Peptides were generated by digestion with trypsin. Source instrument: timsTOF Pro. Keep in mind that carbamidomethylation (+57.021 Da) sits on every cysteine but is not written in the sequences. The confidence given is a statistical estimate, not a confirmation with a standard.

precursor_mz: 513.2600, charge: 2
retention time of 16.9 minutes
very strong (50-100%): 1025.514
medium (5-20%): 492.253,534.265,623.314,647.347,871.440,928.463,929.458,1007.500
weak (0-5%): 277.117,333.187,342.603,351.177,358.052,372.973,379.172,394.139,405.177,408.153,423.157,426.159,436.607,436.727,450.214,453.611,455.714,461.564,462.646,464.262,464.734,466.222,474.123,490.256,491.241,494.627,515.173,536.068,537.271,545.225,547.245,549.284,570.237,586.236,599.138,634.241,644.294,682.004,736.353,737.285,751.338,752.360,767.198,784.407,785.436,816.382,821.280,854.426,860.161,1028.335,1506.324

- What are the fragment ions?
  333.187: y3 | 534.265: y5 | 647.347: y6 | 784.407: y7 | 871.440: y8 | 928.463: y9 | 464.734: y9^2 | 379.172: b4 | 492.253: b5 | 854.426: y8-NH3 | 351.177: a4 | 464.262: a5 | 1025.514: precursor

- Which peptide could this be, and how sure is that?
  PGSHINSGTR (secure)

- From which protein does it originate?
  Glucosamine-6-phosphate deaminase (nagB, A0A1M5IBR7), residues 200 to 209.